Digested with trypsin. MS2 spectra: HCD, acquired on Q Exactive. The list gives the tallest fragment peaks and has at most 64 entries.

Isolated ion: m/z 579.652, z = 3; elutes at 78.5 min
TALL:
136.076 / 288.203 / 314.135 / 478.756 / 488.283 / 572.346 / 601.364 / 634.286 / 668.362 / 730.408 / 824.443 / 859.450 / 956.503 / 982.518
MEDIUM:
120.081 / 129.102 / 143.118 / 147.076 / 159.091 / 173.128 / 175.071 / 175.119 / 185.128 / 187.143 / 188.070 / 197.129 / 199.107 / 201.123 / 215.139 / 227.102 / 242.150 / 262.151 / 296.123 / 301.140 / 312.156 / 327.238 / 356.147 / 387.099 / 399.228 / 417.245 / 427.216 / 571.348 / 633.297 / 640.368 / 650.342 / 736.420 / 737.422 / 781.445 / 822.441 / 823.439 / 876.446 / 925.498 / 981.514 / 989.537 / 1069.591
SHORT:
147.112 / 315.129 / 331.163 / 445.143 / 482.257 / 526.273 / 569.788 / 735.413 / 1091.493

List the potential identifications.
- LAGLPSELPEELAELR (99%)

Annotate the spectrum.
175.119 is y1 | 185.128 is b2 | 199.107 is int PE-CO | 227.102 is int PE | 242.150 is b3 | 288.203 is y2 | 296.123 is int PSE-H2O | 314.135 is int PSE | 356.147 is int PEE | 417.245 is y3 | 427.216 is int LPSE | 478.756 is y8^2+ | 488.283 is y4 | 601.364 is y5 | 640.368 is a7 | 668.362 is b7 | 730.408 is y6 | 781.445 is b8 | 859.450 is y7 | 956.503 is y8 | 989.537 is b10-H2O | 1069.591 is y9

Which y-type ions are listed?
y1, y2, y3, y4, y5, y6, y7, y8 and y9.